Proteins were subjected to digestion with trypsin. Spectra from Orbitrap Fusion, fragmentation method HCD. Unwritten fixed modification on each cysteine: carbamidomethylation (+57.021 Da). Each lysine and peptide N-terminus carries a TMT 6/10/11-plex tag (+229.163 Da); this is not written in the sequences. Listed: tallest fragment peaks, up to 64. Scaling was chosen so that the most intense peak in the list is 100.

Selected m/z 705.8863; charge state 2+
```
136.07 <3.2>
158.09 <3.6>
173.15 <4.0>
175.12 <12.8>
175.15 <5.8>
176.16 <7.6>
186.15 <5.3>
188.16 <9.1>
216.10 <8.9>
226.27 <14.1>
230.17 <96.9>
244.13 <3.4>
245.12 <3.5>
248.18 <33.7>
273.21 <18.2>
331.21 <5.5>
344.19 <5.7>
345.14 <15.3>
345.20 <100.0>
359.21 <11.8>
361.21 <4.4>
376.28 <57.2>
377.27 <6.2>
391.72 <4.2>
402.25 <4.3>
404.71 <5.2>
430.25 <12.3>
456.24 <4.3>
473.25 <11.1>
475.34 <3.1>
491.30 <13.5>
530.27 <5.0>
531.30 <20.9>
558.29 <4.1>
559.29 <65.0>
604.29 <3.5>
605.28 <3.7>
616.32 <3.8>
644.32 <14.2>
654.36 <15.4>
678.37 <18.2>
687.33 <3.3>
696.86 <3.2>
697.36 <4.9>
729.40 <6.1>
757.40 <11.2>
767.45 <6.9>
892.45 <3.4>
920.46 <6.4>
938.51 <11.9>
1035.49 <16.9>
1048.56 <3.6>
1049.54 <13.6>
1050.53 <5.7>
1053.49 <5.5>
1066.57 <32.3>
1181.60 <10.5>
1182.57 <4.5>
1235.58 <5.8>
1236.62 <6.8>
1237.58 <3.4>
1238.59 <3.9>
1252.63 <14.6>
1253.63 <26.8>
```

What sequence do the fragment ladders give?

Precursor m/z = 705.8863, charge = 2+, neutral mass = 1409.758 Da.

Reading the y ions from the C-terminus, with water plus a proton (19.018) as the start:
y1 376.28: +357.26 = K(+229.16)
y2 491.30: +115.02 = D
y3 654.36: +163.06 = Y
y4 767.45: +113.09 = L/I
y6 938.51: +171.06 = possibly G + N (order not shown)
y7 1066.57: +128.06 = Q
Difference between MH+ and the last y ion: 344.20 = tentatively D, after taking off the terminal +229.16

b series from the N-terminal end, starting value H+ (1.007):
b1 345.20: +344.19 = tentatively D, after taking off the terminal +229.16
b2 473.25: +128.05 = Q
b3 530.27: +57.02 = G
b4 644.32: +114.05 = N
b5 757.40: +113.08 = L/I
b6 920.46: +163.06 = Y
b7 1035.49: +115.03 = D
MH+ minus water minus the last b ion: 357.26 = K(+229.16)

Together the steps give {344.19}QGNLYDK, with each open stretch written as its mass. L stands for leucine or isoleucine, which have the same mass.

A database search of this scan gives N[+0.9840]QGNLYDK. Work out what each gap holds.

344.19 Da is [+229.1629]-N[+0.9840], whose residues add up to 344.190.
The whole peptide comes to 1409.756 Da, against 1409.758 measured.

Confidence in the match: 99%
Fragment ions:
mz,ion
136.07,imm. Y
230.17,cleaved tag
345.20,b1
376.28,y1
473.25,b2
491.30,y2
530.27,b3
616.32,a4
644.32,b4
654.36,y3
757.40,b5
767.45,y4
920.46,b6
938.51,y6
1035.49,b7
1048.56,y7-H2O
1049.54,y7-NH3
1066.57,y7